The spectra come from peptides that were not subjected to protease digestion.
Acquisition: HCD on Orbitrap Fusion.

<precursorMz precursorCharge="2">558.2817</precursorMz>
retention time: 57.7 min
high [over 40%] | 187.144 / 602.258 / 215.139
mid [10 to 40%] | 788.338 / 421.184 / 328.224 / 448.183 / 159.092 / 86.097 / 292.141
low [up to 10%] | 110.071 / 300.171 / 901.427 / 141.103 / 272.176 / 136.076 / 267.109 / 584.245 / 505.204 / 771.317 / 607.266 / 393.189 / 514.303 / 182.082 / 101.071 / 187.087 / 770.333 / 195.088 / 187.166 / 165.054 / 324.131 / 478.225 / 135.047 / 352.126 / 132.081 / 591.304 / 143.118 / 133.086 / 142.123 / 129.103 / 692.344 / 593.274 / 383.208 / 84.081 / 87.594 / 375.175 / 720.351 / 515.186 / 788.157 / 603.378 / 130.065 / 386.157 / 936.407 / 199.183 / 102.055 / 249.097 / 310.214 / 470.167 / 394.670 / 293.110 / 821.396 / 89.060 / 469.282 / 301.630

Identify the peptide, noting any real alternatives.
1. TLLWPGHEY (prob. 0.99)

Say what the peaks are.
imm(L/I) at 86.097, imm(E) at 102.055, imm(H) at 110.071, imm(Y) at 136.076, imm(W) at 159.092, y1 at 182.082, a2 at 187.144, int. GH at 195.088, b2 at 215.139, int. HE-H2O at 249.097, int. HE at 267.109, int. LW-CO at 272.176, int. PGH at 292.141, y2-H2O at 293.110, int. LW at 300.171, y5(2+) at 301.630, b3-H2O at 310.214, int. GHE at 324.131, b3 at 328.224, y6(2+) at 394.670, int. PGHE at 421.184, y3 at 448.183, y4 at 505.204, b4 at 514.303, y5-H2O at 584.245, y5 at 602.258, y6-H2O at 770.333, y6 at 788.338, y7 at 901.427

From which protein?
Probable thioesterase PNKD (PNKD, Q8N490), residues 285 to 293.

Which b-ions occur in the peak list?
b2, b3 and b4.